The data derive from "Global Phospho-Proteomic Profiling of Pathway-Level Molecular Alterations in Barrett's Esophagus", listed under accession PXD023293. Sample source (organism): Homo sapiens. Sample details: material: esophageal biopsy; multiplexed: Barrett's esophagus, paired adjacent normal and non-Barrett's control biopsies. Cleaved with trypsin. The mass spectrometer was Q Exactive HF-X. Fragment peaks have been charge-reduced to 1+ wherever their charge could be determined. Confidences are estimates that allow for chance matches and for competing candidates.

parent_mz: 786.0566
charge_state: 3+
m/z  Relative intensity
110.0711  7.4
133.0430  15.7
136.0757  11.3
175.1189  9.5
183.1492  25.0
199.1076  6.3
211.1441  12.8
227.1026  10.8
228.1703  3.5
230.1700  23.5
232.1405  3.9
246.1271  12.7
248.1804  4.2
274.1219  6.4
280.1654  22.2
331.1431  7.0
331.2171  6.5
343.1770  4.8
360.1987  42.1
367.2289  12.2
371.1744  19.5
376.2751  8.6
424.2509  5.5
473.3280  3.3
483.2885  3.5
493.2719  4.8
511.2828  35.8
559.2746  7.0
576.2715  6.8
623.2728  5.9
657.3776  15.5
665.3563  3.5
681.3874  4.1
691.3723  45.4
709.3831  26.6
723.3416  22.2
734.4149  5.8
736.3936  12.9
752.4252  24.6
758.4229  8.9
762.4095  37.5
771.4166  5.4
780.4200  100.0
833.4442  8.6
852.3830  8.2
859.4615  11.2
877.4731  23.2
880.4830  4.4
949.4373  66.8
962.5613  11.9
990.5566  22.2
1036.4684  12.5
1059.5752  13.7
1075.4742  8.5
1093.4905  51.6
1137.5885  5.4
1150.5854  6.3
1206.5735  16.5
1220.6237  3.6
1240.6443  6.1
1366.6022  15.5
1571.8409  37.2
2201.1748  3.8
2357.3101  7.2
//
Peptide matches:
  (+229.16)-HGSPTAPIC(+57.02)LGSPEFTDQGR 0.99
Chemical formula: C98[13C]4H159N28[15N]O33S
Share of listed intensity explained: 78%
Bonds covered: 17 of 19
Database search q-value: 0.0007
From protein: Pleckstrin homology domain-containing family A member 7 (PLEKHA7, Q6IQ23)
Position in protein: 534-553
Organism: Homo sapiens
Fragment assignments: 780.4200 -> b6, 949.4373 -> y8, 1093.4905 -> y10, 691.3723 -> b5-H2O, 360.1987 -> y3, 762.4095 -> b6-H2O, 511.2828 -> b3, 709.3831 -> b5, 183.1492 -> int(PI-CO), 752.4252 -> a6, 230.1700 -> cleaved tag, 877.4731 -> b7, 723.3416 -> y6, 990.5566 -> b8, 371.1744 -> int(PIC(+57.02)), 1206.5735 -> y11, 133.0430 -> C(cam) immonium, 1366.6022 -> y12, 211.1441 -> int(PI), 246.1271 -> int(IC(+57.02)-CO), 1036.4684 -> y9, 367.2289 -> b1, 962.5613 -> a8, 859.4615 -> b7-H2O, 227.1026 -> int(PE), 175.1189 -> y1, 1075.4742 -> y10-H2O, 852.3830 -> y7, 110.0711 -> H immonium, 331.1431 -> int(C(+57.02)LG), 576.2715 -> y5, 274.1219 -> int(IC(+57.02)), 1150.5854 -> b9, 199.1076 -> int(PT), 424.2509 -> b2, 493.2719 -> b3-H2O, 681.3874 -> a5, 232.1405 -> y2, 483.2885 -> a3